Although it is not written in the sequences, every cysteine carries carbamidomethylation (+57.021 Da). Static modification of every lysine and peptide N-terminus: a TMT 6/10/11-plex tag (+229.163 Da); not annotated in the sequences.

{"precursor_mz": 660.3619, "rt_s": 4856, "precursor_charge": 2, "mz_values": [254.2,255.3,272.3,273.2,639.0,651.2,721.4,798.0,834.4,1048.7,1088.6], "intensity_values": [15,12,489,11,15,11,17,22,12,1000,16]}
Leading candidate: YGAAEIVDPR
Probability correct: 85%
Modified residues: only the fixed ones; Chemical formula: C56[13C]4H95N14[15N]O18; Theoretical neutral mass: 1318.7084 Da; Error: +0.6 ppm; Intensity explained: 95%; Cleavages seen: 3 of 9; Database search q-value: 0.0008; Species: Paratrimastix pyriformis; Order taken from the database: Y1-E5, V7-D8, P9-R10
Explained peaks:
m/z 254.2: y2-H2O
m/z 272.3: y2
m/z 721.4: b5
m/z 834.4: b6
m/z 1048.7: b8

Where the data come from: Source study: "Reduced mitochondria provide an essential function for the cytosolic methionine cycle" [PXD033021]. Source species: Paratrimastix pyriformis. Recorded for this sample: material: cells; tmt channels: differential centrifugation subcellular fractions (LOPIT). Digestion protease: trypsin. Spectra from Orbitrap Fusion, fragmentation method CID. Expect fragment mass errors of up to 0.5 m/z.